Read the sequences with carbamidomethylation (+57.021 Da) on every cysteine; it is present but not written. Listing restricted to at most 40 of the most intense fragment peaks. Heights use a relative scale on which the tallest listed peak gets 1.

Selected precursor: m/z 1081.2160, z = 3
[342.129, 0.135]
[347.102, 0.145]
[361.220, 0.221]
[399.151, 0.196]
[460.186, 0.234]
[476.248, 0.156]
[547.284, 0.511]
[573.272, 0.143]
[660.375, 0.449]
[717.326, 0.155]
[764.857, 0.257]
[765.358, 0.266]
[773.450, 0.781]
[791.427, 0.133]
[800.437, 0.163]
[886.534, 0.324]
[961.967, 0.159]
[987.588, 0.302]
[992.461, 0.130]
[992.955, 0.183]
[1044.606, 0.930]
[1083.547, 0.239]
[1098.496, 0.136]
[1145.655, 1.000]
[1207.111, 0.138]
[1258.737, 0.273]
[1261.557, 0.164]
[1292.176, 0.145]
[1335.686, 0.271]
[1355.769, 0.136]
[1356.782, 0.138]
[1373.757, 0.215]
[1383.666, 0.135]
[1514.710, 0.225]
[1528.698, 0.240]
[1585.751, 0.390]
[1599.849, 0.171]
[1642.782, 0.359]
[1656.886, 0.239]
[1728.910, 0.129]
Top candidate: IDCALSGLPHFTAMAGPEDLTGTILIADSVR
Assignment confidence: 0.99
Elemental formula: C141H229N37O46S2
Mass error: +3.2 ppm
Matched intensity: 80%
Ions assigned:
internal-PED	342.129
internal-DCA	347.102
y3	361.220
internal-GPED	399.151
b4	460.186
y4	476.248
y5	547.284
b5	573.272
y6	660.375
b7	717.326
y7	773.450
y15-H2O++	791.427
y15++	800.437
y8	886.534
y9	987.588
b19++	992.461
b19++ isotope	992.955
y10	1044.606
y11	1145.655
y12	1258.737
y13-H2O	1355.769
y13-H2O isotope	1356.782
y13	1373.757
b13	1383.666
b14	1514.710
b15	1585.751
y15	1599.849
b16	1642.782
y16	1656.886

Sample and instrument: Sample source (organism): Synechocystis sp. PCC 6803 substr. GT-S. Peptides were generated by digestion with trypsin. Spectrometer: Q Exactive HF.